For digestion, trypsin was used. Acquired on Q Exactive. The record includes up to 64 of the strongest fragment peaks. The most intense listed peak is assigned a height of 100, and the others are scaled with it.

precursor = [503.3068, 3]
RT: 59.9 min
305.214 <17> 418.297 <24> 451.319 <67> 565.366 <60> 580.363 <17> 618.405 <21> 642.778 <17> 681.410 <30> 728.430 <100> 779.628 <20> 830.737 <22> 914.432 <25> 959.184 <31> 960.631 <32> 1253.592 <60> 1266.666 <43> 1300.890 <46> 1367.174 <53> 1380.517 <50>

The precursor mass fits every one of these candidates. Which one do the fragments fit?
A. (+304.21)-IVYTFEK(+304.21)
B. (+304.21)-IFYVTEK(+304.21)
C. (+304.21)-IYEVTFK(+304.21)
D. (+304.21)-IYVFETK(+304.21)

Answer B: (+304.21)-IFYVTEK(+304.21). A count of matched b and y ions gives 3 for A, 6 for B, 2 for C and 3 for D.

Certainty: 99%
Identified fragments: cleaved tag at 305.214, b1 at 418.297, y1 at 451.319, b2 at 565.366, y2 at 580.363, y3 at 681.410, b3 at 728.430